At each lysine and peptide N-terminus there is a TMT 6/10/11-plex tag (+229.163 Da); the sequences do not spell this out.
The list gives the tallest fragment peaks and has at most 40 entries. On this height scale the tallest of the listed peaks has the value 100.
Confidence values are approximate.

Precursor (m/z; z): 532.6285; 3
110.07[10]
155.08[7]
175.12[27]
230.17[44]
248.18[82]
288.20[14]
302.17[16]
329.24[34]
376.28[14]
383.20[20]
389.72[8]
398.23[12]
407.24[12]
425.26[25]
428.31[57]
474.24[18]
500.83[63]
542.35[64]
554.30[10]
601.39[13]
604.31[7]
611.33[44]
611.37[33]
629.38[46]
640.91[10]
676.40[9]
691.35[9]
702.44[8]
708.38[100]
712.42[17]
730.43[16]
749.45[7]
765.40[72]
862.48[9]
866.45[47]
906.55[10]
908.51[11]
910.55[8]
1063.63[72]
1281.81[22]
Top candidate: VVNSTTGPGEHLR
Estimated probability: 99%
Close rivals: nothing close
Theoretical neutral mass: 1594.8630 Da; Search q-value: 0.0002; Measured neutral mass: 1594.864 Da
What each peak is: 110.07 imm. H | 155.08 GP internal | 175.12 y1 | 230.17 cleaved tag | 288.20 y2 | 329.24 b1 | 383.20 y7 2+ | 425.26 y3 | 428.31 b2 | 542.35 b3 | 554.30 y4 | 601.39 a4 | 611.33 y5 | 611.37 b4-H2O | 629.38 b4 | 691.35 y6-NH3 | 702.44 a5 | 708.38 y6 | 712.42 b5-H2O | 730.43 b5 | 765.40 y7 | 866.45 y8

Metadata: Sample organism: Canis lupus familiaris. APEX2 biotin-phenol labelling, SP3 digestion with trypsin, TMT10plex labelling, high-pH fractionation into 6 fractions, nanoLC on Orbitrap Fusion Lumos, data-dependent acquisition. Conditions of this sample: strain: MDCK-II. Protein cleavage by trypsin. Note that the instrument was Orbitrap Fusion Lumos.